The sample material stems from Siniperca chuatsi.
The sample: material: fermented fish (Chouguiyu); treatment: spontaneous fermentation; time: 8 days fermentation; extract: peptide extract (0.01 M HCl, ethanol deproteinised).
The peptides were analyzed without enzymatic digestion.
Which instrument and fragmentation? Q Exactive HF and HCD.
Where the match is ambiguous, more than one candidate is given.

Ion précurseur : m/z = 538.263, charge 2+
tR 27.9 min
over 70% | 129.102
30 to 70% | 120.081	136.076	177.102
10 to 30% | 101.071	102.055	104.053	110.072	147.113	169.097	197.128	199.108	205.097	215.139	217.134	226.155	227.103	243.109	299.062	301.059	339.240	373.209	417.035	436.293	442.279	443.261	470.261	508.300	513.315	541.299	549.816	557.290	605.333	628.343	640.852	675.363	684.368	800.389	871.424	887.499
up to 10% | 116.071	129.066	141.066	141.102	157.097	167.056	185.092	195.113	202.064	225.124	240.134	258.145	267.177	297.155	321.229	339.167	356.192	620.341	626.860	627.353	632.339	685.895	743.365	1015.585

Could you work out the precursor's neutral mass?
1074.511 Da, obtained as 2 × (m/z − 1.00728).

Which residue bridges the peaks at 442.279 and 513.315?
Between the peaks lies a gap of 71.036, matching alanine (A), for which the residue mass is 71.037.

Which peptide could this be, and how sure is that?
GFAGDDAPRAV, very strong, 99%

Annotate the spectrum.
- immonium F, 120.081
- a2, 177.102
- b2, 205.097
- y4, 442.279
- y5, 513.315
- y6, 628.343
- y7, 743.365
- y8, 800.389
- y9, 871.424